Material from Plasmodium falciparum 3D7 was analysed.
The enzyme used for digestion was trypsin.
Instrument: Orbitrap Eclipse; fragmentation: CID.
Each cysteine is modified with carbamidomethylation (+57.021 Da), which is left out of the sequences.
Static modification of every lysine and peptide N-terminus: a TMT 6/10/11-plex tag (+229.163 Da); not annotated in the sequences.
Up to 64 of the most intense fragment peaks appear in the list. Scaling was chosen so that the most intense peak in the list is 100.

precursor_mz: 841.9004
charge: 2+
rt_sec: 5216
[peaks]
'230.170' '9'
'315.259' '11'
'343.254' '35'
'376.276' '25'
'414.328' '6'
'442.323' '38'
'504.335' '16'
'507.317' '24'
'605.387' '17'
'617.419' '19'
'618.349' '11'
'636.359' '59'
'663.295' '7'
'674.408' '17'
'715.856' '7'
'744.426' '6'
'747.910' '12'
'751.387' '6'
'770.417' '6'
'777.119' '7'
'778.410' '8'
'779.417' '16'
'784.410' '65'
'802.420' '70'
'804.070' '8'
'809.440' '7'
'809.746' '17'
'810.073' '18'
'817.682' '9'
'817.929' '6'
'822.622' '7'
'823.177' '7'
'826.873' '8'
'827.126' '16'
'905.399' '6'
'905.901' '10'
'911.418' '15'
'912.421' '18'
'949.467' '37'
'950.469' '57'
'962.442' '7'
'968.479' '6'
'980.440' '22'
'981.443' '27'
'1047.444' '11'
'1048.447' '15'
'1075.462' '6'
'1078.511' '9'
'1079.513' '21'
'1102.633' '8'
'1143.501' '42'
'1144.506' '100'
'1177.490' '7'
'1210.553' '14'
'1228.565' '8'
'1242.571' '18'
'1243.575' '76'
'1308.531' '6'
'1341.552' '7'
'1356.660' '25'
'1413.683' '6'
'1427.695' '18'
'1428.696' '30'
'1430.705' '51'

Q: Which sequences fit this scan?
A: LVYS[Phospho]CDEMK
Match confidence: 0.99

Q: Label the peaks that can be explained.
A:
230.170	cleaved tag
315.259	a1
343.254	b1
376.276	y1
414.328	a2
442.323	b2
507.317	y2
605.387	b3
618.349	y3-H2O
636.359	y3
674.408	b4-H3PO4
751.387	y4
911.418	y5
949.467	b6-H3PO4
980.440	y6-H3PO4
1047.444	b6
1078.511	b7-H3PO4
1143.501	y7-H3PO4
1242.571	y8-H3PO4

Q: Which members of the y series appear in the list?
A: y1, y2, y3, y4 and y5.

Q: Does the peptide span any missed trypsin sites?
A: It has none.

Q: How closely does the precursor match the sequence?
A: The calculated value is m/z 841.9004, and the resulting error is 0.0 ppm.